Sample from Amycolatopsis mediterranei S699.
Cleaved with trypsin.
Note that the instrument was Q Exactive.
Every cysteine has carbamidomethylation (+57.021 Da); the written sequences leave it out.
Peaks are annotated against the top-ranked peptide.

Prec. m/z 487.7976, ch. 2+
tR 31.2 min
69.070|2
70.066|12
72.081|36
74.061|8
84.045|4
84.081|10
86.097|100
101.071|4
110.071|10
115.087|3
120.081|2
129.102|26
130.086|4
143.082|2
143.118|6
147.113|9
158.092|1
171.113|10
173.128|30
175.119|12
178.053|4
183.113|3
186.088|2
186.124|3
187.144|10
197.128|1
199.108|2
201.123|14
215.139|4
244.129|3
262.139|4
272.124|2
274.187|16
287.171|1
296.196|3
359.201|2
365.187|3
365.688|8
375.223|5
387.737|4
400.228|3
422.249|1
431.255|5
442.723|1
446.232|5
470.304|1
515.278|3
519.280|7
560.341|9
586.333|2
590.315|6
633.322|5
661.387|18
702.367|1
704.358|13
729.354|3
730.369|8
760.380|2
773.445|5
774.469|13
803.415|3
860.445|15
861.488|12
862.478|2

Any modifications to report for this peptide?
None.

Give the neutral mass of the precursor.
First m/z − 1.00728, then × 2: 973.581 Da.

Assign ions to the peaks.
147.113: y1 +K, 262.139: y2 +D, 375.223: y3 +L, 560.341: y5 +GK, 661.387: y6 +T, 774.469: y7 +L, 387.737: y7++, 431.255: y8++ +S, 201.123: b2 +LS, 129.102: y1-H2O, 130.086: y1-NH3, 244.129: y2-H2O, 422.249: y8-H2O++, 183.113: b2-H2O, 296.196: b3-H2O, 173.128: a2, 186.124: int(GK), 187.144: int(LT-CO), 197.128: int(LT-H2O), 215.139: int(LT), 287.171: int(TGK), 74.061: imm(T), 84.081: imm(K-NH3), 86.097: imm(L/I)

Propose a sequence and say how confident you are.
  LSLTGKLDK - near certain, 99%
Probable second peptide in the scan: IGVNAGSLDK (2+, m/z 487.27): 171.113: b2, 519.280: y5, 590.315: y6, 704.358: y7, 860.445: y9